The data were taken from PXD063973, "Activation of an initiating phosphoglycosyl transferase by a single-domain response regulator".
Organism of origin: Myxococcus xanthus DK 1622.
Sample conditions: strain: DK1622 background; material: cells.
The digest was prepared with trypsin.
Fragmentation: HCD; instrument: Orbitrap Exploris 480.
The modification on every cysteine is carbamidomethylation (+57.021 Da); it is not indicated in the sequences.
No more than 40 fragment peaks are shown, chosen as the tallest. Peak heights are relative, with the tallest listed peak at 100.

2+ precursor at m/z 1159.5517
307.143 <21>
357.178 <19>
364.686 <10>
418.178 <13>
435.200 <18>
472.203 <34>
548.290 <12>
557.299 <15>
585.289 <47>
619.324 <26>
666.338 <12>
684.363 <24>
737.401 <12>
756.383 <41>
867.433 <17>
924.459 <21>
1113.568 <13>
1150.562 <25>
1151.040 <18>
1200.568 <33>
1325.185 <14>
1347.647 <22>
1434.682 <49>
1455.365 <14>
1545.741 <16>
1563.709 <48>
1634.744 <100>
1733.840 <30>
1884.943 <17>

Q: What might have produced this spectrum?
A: DAGIDLVAESFSDEIHAIQCK
Confidence in the match: 0.99

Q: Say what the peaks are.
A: 1634.744 y14; 1434.682 y12; 1563.709 y13; 585.289 b6; 756.383 y6; 472.203 b5; 1200.568 y10; 1733.840 y15; 619.324 y5; 1150.562 precursor-18^2+; 684.363 b7; 1347.647 y11; 307.143 y2; 357.178 b4; 1151.040 precursor-17^2+; 435.200 y3; 418.178 y3-17; 548.290 y4; 666.338 b7-18

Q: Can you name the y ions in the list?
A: y2, y3, y4, y5, y6, y10, y11, y12, y13, y14 and y15.